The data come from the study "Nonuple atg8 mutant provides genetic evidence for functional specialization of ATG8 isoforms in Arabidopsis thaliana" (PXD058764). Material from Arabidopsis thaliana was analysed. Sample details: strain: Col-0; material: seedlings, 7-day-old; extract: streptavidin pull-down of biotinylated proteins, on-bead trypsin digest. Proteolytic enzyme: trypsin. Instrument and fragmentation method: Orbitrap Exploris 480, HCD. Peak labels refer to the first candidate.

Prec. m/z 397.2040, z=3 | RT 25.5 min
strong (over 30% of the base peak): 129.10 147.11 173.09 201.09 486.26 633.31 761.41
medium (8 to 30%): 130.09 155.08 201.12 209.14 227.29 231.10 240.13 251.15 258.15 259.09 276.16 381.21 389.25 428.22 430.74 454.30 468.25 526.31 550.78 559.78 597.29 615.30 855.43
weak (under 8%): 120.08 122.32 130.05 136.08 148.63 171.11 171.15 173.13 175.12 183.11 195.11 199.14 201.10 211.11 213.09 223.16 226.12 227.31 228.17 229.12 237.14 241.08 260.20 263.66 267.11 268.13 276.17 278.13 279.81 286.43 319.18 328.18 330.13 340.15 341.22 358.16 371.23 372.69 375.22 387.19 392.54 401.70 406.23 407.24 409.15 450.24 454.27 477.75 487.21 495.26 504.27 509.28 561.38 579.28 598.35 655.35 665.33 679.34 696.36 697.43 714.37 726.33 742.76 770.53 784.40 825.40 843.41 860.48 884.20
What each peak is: 129.10 [y1-18], 173.09 [a2], 147.11 [y1], 486.26 [y4-18], 633.31 [y5], 201.09 [b2], 761.41 [y6], 130.09 [y1-17], 550.78 [y9-18^2], 381.21 [y6^2], 258.15 [y2-18], 201.12 [int. EV-28], 615.30 [y5-18], 259.09 [int. EE], 276.16 [y2], 559.78 [y9^2], 231.10 [int. EE-28], 430.74 [y7^2], 375.22 [y3], 504.27 [y4], 228.17 [int. VK], 860.48 [y7], 241.08 [int. EE-18], 495.26 [y8^2], 358.16 [int. EEV], 229.12 [int. EV], 340.15 [int. EEV-18], 211.11 [int. EV-18], 372.69 [y6-17^2], 387.19 [int. KEE], 330.13 [b3]
Likeliest peptide: AEEVKEEVEK (prob. 99%)
Modifications: none
Formula: C50H84N12O21
Mass error: +2.3 ppm
Explained intensity: 63%
Backbone bonds with an ion: 9 of 9
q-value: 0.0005
Precursor neutral mass: 1188.590 Da
Residues the ladder does not order: none